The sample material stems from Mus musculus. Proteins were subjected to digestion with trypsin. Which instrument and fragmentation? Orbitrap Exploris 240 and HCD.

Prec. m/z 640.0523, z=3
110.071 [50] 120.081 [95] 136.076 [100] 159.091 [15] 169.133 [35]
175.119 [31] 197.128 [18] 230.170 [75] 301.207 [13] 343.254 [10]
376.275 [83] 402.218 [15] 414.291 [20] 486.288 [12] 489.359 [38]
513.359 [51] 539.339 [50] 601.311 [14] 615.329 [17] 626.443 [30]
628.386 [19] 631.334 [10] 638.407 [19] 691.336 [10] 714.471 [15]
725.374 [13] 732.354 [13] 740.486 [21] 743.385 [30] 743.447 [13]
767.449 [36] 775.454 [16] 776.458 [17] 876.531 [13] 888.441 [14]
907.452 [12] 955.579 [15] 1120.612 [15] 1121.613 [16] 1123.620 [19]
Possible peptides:
  [TMT6plex]-ALVINTNPVEVYK[TMT6plex]: 99%
Modified residues: a TMT 6/10/11-plex tag on the N-terminus and a TMT 6/10/11-plex tag on K13 | Chemical formula: C83[13C]8H150N18[15N]2O24 | Mass error: +0.5 ppm | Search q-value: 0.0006 | Protein's organism: Mus musculus | Observed mass: 1917.135 Da | Residues the ladder does not order: T6-N7, P8-V9
Marked peaks:
136.076 Y immonium
376.275 y1
230.170 intact tag
513.359 b3
539.339 y2
767.449 y4
626.443 b4
740.486 b5
414.291 b2
638.407 y3
955.579 b7
301.207 b1